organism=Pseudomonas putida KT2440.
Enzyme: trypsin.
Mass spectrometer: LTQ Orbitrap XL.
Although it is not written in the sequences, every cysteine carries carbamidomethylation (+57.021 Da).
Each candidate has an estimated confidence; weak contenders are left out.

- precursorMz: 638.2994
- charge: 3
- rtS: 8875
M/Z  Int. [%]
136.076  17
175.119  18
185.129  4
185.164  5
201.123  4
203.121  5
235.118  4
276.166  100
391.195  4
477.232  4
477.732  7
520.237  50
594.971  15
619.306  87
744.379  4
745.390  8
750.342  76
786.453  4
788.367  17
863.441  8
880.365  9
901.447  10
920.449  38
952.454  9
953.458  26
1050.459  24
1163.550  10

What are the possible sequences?
FDPHPGDNLGLMVEDTR
Probability: 99%
Could also be: n/a

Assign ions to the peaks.
175.119 [y1], 276.166 [y2], 391.195 [y3], 520.237 [y4], 619.306 [y5], 750.342 [y6], 863.441 [y7], 920.449 [y8], 880.365 [b8], 1050.459 [b10], 1163.550 [b11], 235.118 [internal-PH]

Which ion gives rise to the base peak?
The peak at m/z 276.166 is assigned to y2, which represents the last 2 residues (TR), charge 1+.